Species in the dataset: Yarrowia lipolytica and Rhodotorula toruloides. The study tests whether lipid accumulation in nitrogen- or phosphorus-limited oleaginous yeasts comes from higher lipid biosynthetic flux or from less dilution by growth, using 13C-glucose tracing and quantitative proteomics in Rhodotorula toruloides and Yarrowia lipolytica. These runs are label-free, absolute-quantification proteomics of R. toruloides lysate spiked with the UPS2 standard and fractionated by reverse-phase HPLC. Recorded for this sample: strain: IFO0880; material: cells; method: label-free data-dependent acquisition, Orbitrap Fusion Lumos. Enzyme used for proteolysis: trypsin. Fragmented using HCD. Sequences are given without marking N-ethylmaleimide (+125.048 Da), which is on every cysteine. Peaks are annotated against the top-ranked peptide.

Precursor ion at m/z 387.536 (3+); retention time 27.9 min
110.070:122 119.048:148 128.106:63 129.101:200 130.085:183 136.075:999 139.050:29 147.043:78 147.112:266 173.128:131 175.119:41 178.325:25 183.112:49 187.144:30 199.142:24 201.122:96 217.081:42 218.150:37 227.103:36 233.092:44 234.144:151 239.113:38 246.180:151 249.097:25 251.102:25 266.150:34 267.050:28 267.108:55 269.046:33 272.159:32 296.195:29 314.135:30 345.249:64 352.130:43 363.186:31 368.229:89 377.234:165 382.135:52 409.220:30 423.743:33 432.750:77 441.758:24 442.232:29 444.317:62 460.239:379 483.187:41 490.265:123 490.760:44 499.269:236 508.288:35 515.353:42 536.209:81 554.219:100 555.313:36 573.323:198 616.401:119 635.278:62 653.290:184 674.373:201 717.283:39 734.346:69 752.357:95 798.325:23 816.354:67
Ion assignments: 136.08 (immonium Y) | 147.11 (y1) | 499.27 (y9(2+)) | 129.10 (y1-H2O) | 130.09 (y1-NH3) | 377.23 (y7(2+)) | 246.18 (y2) | 173.13 (y3(2+)) | 490.27 (y9-H2O(2+)) | 110.07 (immonium H) | 616.40 (y6) | 368.23 (y7-H2O(2+)) | 432.75 (y8-H2O(2+)) | 816.35 (b7) | 345.25 (y3) | 444.32 (y4) | 267.11 (int. EH) | 382.14 (int. DEH) | 490.76 (y9-NH3(2+)) | 515.35 (y5) | 717.28 (b6) | 239.11 (int. HT) | 272.16 (int. TAV) | 409.22 (int. HTAV) | 251.10 (a2) | 249.10 (int. EH-H2O) | 199.14 (int. VV) | 441.76 (y8(2+))
Candidate: YDEHTAVVVK
Confidence: near certain, 99%
PTMs: none
Formula: C52H81N13O17
Share of listed intensity explained: 57%
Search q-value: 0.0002
Measured neutral mass: 1159.586 Da
Order not shown by the fragments: none
Probable co-eluting peptide: VTLPESK (2+), giving 201.12 (b2) | 234.14 (y2) | 363.19 (y3) | 460.24 (y4) | 573.32 (y5) | 674.37 (y6)